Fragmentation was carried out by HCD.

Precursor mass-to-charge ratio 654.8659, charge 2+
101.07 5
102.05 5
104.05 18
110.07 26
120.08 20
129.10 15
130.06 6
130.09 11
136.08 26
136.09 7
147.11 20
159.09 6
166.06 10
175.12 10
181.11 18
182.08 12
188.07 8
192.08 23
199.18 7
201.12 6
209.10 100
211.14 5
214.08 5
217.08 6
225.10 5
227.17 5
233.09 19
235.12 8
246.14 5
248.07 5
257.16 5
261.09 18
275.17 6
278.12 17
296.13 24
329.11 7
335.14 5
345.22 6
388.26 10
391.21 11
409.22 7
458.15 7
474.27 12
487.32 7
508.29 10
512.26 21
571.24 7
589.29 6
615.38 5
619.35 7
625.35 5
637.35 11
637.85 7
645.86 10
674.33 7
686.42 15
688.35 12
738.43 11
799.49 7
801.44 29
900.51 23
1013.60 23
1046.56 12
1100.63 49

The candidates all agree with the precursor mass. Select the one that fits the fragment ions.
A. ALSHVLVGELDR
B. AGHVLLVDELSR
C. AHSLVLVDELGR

Choice C (AHSLVLVDELGR). Tally of matched b and y ions: 8 for A, 2 for B and 14 for C.

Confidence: 99%
Assignments:
209.10  b2
1100.63  y10
801.44  y7
110.07  immonium H
296.13  b3
900.51  y8
1013.60  y9
181.11  a2
278.12  b3-18
474.27  y4
688.35  y6
391.21  b4-18
175.12  y1
508.29  b5
645.86  precursor-18^2+
409.22  b4
619.35  y11^2+
345.22  y3
589.29  y5
201.12  int. SL
102.05  immonium E
225.10  int. HS
Probably mixed in: MESC(+57.02)LAQVLQK, 2+, precursor 653.83. Ions: y1 147.11, b2 261.09, y2 275.17, y3 388.26, y4 487.32, y5 615.38, y6 686.42, y9 1046.56